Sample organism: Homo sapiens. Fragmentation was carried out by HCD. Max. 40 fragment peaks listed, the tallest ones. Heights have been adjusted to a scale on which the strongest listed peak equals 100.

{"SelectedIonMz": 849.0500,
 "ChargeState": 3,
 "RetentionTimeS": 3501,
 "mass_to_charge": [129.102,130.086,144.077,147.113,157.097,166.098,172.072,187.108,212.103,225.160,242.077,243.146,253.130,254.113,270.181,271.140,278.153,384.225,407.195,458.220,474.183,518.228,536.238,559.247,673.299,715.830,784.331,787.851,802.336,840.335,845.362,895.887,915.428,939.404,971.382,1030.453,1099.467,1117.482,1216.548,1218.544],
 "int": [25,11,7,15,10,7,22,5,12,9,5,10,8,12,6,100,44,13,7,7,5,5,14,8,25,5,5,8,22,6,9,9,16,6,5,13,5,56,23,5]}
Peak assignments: 147.113: y(1), 278.153: y(2), 407.195: y(3), 536.238: y(4), 673.299: y(5), 802.336: y(6), 915.428: y(7), 458.220: y(7)(2+), 1030.453: y(8), 1117.482: y(9), 559.247: y(9)(2+), 1216.548: y(10), 715.830: y(12)(2+), 787.851: y(14)(2+), 845.362: y(15)(2+), 895.887: y(16)(2+), 157.097: b(2), 270.181: b(3), 130.086: y(1)-NH3, 518.228: y(4)-H2O, 784.331: y(6)-H2O, 1099.467: y(9)-H2O, 129.102: a(2), 187.108: internal VS
Peptide call: GVLPDC(+57.02)LTDGSDVVSDLEHEEMK
Confidence: 99%
Modifications: carbamidomethylation on C6
Chemical formula: C105H169N27O42S2
Theoretical neutral mass: 2544.1360 Da
Error: -3.1 ppm
Matched intensity: 60%
Source protein: Cilia- and flagella-associated protein 36 (CFAP36, Q96G28)
Organism: Homo sapiens
Order taken from the database: G1-V2, P4-L7, G10-S11, D12-V13